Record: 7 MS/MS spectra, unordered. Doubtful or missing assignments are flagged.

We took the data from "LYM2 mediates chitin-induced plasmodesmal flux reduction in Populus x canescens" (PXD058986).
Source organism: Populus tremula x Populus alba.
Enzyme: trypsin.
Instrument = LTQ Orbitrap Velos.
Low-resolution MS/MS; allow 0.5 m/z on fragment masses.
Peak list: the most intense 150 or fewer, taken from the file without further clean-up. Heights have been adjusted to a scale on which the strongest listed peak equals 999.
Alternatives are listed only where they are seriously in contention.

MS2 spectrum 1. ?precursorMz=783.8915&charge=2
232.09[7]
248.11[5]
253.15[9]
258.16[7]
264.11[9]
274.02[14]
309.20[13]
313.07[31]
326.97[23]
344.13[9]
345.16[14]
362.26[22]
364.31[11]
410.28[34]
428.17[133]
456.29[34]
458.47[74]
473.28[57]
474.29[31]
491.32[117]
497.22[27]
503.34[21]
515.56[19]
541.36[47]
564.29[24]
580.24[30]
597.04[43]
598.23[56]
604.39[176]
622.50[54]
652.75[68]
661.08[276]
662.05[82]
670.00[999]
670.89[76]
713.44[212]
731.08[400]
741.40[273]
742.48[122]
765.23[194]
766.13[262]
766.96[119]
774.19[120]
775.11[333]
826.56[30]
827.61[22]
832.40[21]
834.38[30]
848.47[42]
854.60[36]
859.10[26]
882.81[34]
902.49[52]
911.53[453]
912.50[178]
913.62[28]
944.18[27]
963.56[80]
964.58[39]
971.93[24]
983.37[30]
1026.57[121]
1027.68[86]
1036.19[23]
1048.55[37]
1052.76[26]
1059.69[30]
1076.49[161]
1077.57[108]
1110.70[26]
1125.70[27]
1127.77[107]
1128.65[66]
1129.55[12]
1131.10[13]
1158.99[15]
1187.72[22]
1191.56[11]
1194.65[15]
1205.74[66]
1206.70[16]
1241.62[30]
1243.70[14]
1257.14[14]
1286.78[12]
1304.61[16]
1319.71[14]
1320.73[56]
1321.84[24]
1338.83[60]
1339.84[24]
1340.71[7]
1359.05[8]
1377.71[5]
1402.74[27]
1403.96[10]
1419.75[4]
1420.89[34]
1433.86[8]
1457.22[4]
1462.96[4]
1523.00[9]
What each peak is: y3 +NTK = 362.26, y4 +E = 491.32, y5 +I = 604.39, y6 +H = 741.40, y7 +I = 854.60, y7++ = 428.17, y8 +G = 911.53, y8++ = 456.29, y9 +D = 1026.57, y10 +T = 1127.77, y11 +N = 1241.62, y12 +P = 1338.83, y12++ = 670.00, b5 = 541.36, b8 +DGI = 826.56, b9 +H = 963.56, b10 +I = 1076.49, b11 +E = 1205.74, b12 +N = 1319.71, y4-H2O = 473.28, y12-H2O = 1320.73, y12-H2O++ = 661.08, b10-NH3 = 1059.69, b11-H2O = 1187.72, b13-H2O = 1402.74, b7 or y13++ = 713.44, prec-H2O++ = 775.11, y6 isotope = 742.48, y8 isotope = 912.50, b9 isotope = 964.58, y9 isotope = 1027.68, b10 isotope = 1077.57, y10 isotope = 1128.65, b11 isotope = 1206.70, y12-H2O isotope = 1321.84, y12 isotope = 1339.84
ID: (+27.99)-LSPNTDGIHIENTK
Chance of being right: 85%
Competing matches: LS(+27.99)PNTDGIHIENTK [5%]
The site of the modification is ambiguous.
PTMs: formylation on the N-terminus
Cleavages seen: 11 of 13
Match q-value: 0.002
Residues whose order the peaks leave open: L1-S2, T13-K14

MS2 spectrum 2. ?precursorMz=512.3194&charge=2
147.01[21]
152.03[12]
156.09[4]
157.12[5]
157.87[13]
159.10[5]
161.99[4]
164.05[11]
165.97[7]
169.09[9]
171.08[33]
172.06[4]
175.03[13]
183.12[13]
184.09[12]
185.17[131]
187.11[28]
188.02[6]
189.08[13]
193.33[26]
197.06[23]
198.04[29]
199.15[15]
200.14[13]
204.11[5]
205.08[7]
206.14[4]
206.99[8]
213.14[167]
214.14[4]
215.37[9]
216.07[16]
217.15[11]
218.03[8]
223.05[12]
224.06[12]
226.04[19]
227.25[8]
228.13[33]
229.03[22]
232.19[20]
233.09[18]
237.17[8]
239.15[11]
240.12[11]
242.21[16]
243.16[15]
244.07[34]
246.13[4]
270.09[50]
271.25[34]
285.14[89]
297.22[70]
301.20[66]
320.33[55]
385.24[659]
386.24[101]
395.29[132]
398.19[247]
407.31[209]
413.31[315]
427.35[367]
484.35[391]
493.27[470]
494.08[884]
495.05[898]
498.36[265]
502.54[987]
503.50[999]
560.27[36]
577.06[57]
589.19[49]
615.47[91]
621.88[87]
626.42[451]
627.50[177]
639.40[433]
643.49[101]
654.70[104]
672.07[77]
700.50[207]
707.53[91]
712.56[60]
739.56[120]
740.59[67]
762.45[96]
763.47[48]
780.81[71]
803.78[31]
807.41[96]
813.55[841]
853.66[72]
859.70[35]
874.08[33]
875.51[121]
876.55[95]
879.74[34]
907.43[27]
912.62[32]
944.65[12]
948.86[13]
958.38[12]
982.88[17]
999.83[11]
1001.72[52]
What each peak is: y3 +PLR = 385.24, y4 +I = 498.36, y5 +Q = 626.42, y6 +L = 739.56, y7 +N = 853.66, y7++ = 427.35, b2 +GL = 171.08, b3 +N = 285.14, b4 +L = 398.19, b6 +QI = 639.40, prec-H2O++ = 503.50, y3 isotope = 386.24, y5 isotope = 627.50, y6 isotope = 740.59
ID: GLNLQIPLR
Chance of being right: 99%
PTMs: none
Cleavages seen: 5 of 8
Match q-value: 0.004
Residues whose order the peaks leave open: G1-L2, P7-R9

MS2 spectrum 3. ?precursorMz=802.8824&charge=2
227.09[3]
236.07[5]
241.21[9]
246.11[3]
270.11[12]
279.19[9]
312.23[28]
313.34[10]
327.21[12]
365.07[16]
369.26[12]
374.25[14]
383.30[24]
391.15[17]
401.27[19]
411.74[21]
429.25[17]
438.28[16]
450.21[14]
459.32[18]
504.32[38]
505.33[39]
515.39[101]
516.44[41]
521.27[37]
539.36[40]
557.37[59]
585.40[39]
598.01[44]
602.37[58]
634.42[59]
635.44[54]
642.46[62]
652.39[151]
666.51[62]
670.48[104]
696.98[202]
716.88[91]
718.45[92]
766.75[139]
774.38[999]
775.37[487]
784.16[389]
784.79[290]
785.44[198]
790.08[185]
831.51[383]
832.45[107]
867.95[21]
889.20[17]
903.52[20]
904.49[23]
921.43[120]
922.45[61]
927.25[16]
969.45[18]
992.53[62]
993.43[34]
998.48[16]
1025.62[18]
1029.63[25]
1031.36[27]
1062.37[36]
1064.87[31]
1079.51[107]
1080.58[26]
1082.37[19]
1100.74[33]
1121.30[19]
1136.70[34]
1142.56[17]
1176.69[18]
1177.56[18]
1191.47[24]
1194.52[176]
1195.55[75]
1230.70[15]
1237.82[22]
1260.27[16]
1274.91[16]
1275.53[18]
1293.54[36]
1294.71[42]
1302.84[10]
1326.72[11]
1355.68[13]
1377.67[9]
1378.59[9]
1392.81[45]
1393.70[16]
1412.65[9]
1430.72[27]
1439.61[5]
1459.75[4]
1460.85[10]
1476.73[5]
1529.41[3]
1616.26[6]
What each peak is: y4 = 505.33, y7 +PN(+0.98)G = 774.38, y8 +M(+15.99) = 921.43, y9 +A = 992.53, y10 +S = 1079.51, y11 +D = 1194.52, y11++ = 598.01, y12 +V = 1293.54, y13 +V = 1392.81, y13++ = 696.98, b3 +IVV = 312.23, b8 = 831.51, b11 +PN(+0.98)G = 1100.74, b14 +DSQ = 1430.72, y8-NH3 = 904.49, y10-NH3 = 1062.37, b7-H2O = 666.51, a4 = 383.30, a6 = 585.40, y7 isotope = 775.37, b8 isotope = 832.45, y8 isotope = 922.45, y9 isotope = 993.43, y10 isotope = 1080.58, y11 isotope = 1195.55, y13 isotope = 1393.70
ID: IVVVDSAM(+15.99)PN(+0.98)GDSQR
Chance of being right: 80%
Competing matches: IVVVDSAM(+15.99)PNGDSQ(+0.98)R [10%]
The site of the modification is ambiguous.

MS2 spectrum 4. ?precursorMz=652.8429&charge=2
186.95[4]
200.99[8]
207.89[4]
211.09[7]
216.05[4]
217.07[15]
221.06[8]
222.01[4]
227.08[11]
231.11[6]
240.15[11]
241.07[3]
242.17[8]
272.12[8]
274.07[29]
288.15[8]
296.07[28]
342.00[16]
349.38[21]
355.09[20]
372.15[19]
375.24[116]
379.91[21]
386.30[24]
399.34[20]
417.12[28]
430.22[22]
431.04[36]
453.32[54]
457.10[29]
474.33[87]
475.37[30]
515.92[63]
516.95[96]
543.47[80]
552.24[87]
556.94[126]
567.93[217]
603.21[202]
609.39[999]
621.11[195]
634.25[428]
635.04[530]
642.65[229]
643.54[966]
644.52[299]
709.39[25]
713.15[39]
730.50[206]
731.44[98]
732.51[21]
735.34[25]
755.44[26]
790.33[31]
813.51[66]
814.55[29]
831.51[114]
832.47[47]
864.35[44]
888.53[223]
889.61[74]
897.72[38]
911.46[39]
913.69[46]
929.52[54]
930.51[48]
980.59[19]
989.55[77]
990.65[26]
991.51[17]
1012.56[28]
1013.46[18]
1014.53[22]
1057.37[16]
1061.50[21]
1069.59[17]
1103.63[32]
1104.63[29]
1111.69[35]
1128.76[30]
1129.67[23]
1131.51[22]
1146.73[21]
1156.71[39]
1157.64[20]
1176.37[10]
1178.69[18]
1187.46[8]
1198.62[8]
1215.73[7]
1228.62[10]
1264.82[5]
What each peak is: y3 +TVR = 375.24, y7 = 730.50, y8 +T = 831.51, y9 +G = 888.53, y10 +T = 989.55, y12++ +TN(+0.98) = 603.21, b4 = 417.12, b10 = 930.51, b4-H2O = 399.34, b11-NH3 = 1014.53, y4 or b5 = 474.33, prec-H2O++ = 643.54, y7 isotope = 731.44, y8 isotope = 832.47, y9 isotope = 889.61, y10 isotope = 990.65
ID: VTN(+0.98)TGTGAQVTVR
Chance of being right: 80%
Competing matches: something unlisted [20%]

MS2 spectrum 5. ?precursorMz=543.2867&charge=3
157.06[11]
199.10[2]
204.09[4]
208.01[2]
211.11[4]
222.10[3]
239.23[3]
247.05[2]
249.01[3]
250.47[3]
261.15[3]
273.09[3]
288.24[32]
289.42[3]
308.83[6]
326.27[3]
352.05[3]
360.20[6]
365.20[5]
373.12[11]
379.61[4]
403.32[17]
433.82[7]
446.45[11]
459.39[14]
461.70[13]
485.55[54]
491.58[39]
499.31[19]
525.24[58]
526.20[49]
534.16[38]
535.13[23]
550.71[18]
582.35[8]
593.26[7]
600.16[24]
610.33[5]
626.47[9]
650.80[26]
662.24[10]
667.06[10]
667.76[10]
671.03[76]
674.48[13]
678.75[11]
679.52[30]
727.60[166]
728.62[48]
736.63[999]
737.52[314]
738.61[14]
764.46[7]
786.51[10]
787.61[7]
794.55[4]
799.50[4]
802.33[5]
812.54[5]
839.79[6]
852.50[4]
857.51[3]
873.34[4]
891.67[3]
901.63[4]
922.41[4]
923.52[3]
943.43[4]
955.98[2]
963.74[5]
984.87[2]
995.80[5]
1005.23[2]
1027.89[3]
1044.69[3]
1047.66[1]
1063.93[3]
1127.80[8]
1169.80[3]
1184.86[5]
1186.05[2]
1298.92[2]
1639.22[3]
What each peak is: y2 +LR = 288.24, y11++ = 650.80, y13++ +N(+0.98)G = 736.63, y13+++ = 491.58, b13++ = 671.03, b14++ or y13-H2O++ = 727.60
ID: GVN(+0.98)GTVAHEFIVDLR
Chance of being right: 65%
Competing matches: something unlisted [35%]

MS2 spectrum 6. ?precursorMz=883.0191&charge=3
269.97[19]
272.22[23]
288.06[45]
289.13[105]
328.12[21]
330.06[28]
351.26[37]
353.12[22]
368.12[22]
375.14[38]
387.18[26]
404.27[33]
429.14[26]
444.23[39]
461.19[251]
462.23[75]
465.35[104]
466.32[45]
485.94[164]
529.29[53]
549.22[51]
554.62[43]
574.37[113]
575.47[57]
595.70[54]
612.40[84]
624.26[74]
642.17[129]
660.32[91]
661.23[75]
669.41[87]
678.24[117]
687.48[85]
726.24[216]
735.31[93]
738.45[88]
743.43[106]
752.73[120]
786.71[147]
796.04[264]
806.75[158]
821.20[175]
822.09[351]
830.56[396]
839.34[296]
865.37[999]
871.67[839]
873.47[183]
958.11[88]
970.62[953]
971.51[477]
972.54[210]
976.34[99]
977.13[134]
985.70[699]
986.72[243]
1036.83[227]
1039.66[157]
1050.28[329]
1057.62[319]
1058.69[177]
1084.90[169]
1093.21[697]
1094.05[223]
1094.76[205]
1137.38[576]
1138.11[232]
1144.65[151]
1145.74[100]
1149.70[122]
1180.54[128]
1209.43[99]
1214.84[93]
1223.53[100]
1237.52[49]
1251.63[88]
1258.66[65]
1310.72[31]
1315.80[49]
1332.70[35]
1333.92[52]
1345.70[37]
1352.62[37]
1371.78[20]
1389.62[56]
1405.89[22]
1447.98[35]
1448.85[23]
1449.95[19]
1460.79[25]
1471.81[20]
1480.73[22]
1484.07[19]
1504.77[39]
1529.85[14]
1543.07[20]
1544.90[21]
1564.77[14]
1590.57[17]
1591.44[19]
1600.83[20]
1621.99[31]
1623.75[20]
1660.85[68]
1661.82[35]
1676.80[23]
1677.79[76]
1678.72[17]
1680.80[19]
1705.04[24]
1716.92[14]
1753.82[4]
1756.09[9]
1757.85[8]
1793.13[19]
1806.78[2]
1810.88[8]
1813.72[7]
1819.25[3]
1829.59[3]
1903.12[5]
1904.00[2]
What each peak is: y3 +FGK = 351.26, y4 +N = 465.35, y5 +F = 612.40, y6 +N = 726.24, y7 +F = 873.47, y8 +P = 970.62, y8++ = 485.94, y9 +S = 1057.62, y9++ = 529.29, y10 +S = 1144.65, y11 +N = 1258.66, y12 +G = 1315.80, y19++ = 985.70, y20++ +E = 1050.28, y21++ +S = 1093.21, y22++ +S = 1137.38, y23++ +S = 1180.54, y24++ +G = 1209.43, b3 +DDG = 288.06, b4 +S = 375.14, b6 +SS = 549.22, b7 +E = 678.24, b8 +G = 735.31, b9 +S = 822.09, b15 = 1389.62, b16++ +N = 752.73, b17 +S = 1590.57, b17++ = 796.04, b18 +S = 1677.79, b18++ = 839.34, y9-H2O = 1039.66, b5-H2O = 444.23, b7-H2O = 660.32, b16-H2O++ = 743.43, b17-H2O++ = 786.71, b18-H2O++ = 830.56, y4 isotope = 466.32, y8 isotope = 971.51, y9 isotope = 1058.69, y10 isotope = 1145.74, b17 isotope = 1591.44, b18 isotope = 1678.72
ID: DDGSSSEGSQTDGSGNSSPFNFNFGK with a sodium ion in place of a proton (+21.982 Da) (unlocalised)
Chance of being right: 90%

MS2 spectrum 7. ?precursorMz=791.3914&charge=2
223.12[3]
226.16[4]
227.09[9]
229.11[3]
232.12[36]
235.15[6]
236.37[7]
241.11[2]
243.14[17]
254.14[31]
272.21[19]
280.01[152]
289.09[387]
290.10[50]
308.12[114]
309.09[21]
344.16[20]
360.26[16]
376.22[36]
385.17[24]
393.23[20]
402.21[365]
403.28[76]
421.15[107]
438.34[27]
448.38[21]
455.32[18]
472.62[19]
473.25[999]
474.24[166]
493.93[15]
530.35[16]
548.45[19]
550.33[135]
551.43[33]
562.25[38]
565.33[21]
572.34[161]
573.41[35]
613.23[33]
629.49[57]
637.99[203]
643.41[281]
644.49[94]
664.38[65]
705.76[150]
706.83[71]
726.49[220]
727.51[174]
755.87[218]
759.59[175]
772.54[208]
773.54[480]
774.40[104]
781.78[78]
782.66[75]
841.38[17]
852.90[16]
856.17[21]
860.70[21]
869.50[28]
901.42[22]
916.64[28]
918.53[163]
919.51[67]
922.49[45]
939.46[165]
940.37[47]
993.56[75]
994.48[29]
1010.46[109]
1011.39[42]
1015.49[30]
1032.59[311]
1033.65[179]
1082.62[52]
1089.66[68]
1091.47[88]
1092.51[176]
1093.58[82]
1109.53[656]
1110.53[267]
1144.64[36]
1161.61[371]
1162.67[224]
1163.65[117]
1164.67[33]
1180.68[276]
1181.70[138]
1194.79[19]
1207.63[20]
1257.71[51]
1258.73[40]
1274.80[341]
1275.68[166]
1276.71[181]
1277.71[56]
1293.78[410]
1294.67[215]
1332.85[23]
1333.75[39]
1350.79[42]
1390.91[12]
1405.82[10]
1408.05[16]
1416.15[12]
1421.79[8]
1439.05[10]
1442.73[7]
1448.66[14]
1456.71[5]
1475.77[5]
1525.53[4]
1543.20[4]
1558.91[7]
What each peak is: y2 +GR = 232.12, y3 +G = 289.09, y4 +L = 402.21, y5 +A = 473.25, y6 +V = 572.34, y7 +A = 643.41, y9 +QM(+15.99) = 918.53, y10 +N = 1032.59, y11 +E = 1161.61, y12 +L = 1274.80, y12++ = 637.99, b2 +(+57.02)-SY = 308.12, b3 +L = 421.15, b4 +E = 550.33, b5 +N = 664.38, b7 +QM(+15.99) = 939.46, b8 +A = 1010.46, b9 +V = 1109.53, b10 +A = 1180.68, b11 +L = 1293.78, b12 +G = 1350.79, y4-NH3 = 385.17, y8-NH3 = 773.54, y9-NH3 = 901.42, y10-NH3 = 1015.49, y11-NH3 = 1144.64, y12-NH3 = 1257.71, b7-NH3 = 922.49, b8-NH3 = 993.56, b9-H2O = 1091.47, b9-NH3 = 1092.51, b11-NH3 = 1276.71, b12-H2O = 1332.85, b12-NH3 = 1333.75, a2 = 280.01, y5 isotope = 474.24, b4 isotope = 551.43, y6 isotope = 573.41, y7 isotope = 644.49, y9 isotope = 919.51, b7 isotope = 940.37, b8-NH3 isotope = 994.48, b8 isotope = 1011.39, y10 isotope = 1033.65, b9-NH3 isotope = 1093.58, b9 isotope = 1110.53, y11 isotope = 1162.67, b10 isotope = 1181.70, y12-NH3 isotope = 1258.73, b11-NH3 isotope = 1277.71, b11 isotope = 1294.67
ID: (+57.02)-SYLENQM(+15.99)AVALGGR
Chance of being right: 70%
Competing matches: something unlisted [30%]